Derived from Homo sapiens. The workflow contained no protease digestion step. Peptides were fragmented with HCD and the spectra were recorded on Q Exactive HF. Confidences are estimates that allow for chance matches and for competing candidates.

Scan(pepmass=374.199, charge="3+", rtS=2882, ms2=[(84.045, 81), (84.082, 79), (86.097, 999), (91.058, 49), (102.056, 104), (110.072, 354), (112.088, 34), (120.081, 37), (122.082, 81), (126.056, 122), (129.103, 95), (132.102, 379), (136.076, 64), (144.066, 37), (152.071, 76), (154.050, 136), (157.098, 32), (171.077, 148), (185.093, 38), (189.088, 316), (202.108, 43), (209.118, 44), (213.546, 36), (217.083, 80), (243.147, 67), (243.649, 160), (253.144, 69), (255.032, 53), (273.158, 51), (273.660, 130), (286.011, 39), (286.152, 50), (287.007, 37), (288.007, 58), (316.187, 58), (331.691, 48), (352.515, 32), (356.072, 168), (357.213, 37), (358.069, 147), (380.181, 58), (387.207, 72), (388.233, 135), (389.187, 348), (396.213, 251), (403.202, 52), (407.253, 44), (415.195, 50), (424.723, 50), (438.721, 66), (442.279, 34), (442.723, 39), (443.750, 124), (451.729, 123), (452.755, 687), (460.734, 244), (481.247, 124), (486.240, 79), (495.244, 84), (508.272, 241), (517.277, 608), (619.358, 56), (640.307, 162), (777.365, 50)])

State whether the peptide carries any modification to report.
Negative.

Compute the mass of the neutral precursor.
In daltons, 1119.575, from (m/z − 1.00728) × 3.

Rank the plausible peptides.
SEERFRPSL
Posterior probability: 99%
Other candidates: none in contention

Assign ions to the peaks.
y1: 132.102
y3: 316.187
y5: 619.358
y6²⁺: 388.233
y7²⁺: 452.755
y8²⁺: 517.277
b2: 217.083
b6²⁺: 403.202
b7²⁺: 451.729
b8²⁺: 495.244
y7-H2O²⁺: 443.750
y8-H2O²⁺: 508.272
b7-H2O²⁺: 442.723
b8-H2O²⁺: 486.240
a2: 189.088
PS-CO internal: 157.098
PS internal: 185.093
ER internal: 286.152
EER internal: 415.195
imm. E-H2O: 84.045
imm. L/I: 86.097
imm. E: 102.056
imm. R-NH3: 112.088
imm. F: 120.081

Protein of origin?
Catenin alpha-1 (CTNNA1, P35221), residues 297 to 305.

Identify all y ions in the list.
y1, y3, y5, y6, y7 and y8.

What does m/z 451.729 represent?
mz=451.729; ion=b7²⁺; description=the first 7 residues (SEERFRP), charge 2+

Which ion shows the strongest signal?
m/z: 86.097 | Ion: imm. L/I | Description: the immonium ion of leucine or isoleucine